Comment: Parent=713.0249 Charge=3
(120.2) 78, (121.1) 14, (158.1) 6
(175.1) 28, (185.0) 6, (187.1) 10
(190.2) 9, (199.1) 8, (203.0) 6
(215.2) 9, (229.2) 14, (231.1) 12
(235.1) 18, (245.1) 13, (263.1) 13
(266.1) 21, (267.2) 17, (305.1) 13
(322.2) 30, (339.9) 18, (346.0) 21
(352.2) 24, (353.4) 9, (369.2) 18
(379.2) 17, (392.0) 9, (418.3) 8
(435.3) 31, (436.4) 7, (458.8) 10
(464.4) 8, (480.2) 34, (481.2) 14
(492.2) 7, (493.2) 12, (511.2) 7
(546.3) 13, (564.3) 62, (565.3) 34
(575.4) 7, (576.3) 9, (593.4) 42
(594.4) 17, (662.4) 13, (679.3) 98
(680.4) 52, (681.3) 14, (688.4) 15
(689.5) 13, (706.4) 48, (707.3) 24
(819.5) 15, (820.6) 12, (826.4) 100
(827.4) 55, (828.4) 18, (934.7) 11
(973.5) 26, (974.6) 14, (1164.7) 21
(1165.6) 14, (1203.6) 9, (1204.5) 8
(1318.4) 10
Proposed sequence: TIHQLLLDDDFFDEIFR
How sure: near certain, 99%
Modified residues: none
Calculated monoisotopic mass: 2136.0528 Da
Intensity explained: 72%
Bond coverage: 14 of 16
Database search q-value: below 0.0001
Species: Mycolicibacterium smegmatis
Precursor neutral mass: 2136.053 Da
Residues the ladder does not order: T1-I2
What each peak is:
ion	m/z
y6	826.4
y5	679.3
imm(F)	120.2
y4	564.3
y6+i	827.4
y5+i	680.4
b6	706.4
b5	593.4
b4	480.2
y3	435.3
y2	322.2
y1	175.1
y7	973.5
b6+i	707.3
b3	352.2
b10	1164.7
b5+i	594.4
b6-H2O	688.4
b7	819.5
b10+i	1165.6
b4+i	481.2
y7+i	974.6
y4-H2O	546.3
y5-NH3	662.4
y2-NH3	305.1
a2	187.1
y10	1318.4
b8-H2O^2	458.8
y9	1203.6
b5-NH3	576.3
b2	215.2
y9+i	1204.5
y3-NH3	418.3
b5-H2O	575.4
y3+i	436.4
y1-NH3	158.1

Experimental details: Sample from Mycolicibacterium smegmatis. Whole-cell proteomics of Mycobacterium smegmatis wild type and a nagA deletion mutant grown in 7H9 medium to mid-exponential phase. The study asks how loss of the GlcNAc-6-P deacetylase NagA changes cell wall related protein abundance. Protein cleavage by trypsin. What were the spectra measured on? Orbitrap Fusion. Expect fragment mass errors of up to 0.5 m/z.